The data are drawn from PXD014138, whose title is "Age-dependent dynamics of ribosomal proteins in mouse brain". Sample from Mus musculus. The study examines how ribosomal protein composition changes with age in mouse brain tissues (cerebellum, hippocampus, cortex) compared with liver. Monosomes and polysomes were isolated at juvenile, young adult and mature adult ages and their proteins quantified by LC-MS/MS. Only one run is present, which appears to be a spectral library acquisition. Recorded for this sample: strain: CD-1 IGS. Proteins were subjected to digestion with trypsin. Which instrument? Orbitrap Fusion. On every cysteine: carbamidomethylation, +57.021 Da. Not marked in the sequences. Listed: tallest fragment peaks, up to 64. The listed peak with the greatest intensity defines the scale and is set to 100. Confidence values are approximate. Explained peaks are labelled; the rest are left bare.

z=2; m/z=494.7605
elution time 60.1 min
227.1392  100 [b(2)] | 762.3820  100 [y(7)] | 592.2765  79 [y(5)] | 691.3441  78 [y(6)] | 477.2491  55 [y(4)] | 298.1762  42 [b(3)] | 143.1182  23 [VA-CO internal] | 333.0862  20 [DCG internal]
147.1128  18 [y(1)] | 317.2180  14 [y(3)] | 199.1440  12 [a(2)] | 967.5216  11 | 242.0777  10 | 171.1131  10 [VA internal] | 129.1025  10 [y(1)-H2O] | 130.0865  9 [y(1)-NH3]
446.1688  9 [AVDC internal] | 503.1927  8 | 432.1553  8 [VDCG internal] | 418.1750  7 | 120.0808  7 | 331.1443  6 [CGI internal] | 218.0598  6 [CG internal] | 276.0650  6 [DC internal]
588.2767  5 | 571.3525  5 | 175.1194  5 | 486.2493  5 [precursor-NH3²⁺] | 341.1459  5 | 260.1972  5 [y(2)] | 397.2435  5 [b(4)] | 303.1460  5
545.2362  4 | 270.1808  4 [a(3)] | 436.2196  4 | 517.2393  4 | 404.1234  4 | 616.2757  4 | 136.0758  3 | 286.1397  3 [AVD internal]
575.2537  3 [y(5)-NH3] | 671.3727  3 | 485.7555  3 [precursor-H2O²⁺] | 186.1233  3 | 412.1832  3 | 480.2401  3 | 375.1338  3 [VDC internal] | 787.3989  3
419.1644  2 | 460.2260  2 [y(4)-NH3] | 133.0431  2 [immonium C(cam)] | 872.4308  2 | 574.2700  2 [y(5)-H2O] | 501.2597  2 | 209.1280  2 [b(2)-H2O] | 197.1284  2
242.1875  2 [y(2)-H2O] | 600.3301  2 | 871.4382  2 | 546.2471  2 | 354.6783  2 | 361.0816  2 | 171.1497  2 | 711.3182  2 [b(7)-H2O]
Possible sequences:
1. [Formyl]-VVAVDCGIK (85%)
2. anything else (15%)
Modifications: formylation on the N-terminus
Chemical formula: C42H73N11O14S
Theoretical neutral mass: 987.5059 Da
Precursor error: +0.5 ppm
Cleavages seen: 7 of 8
Residues the ladder does not order: V1-V2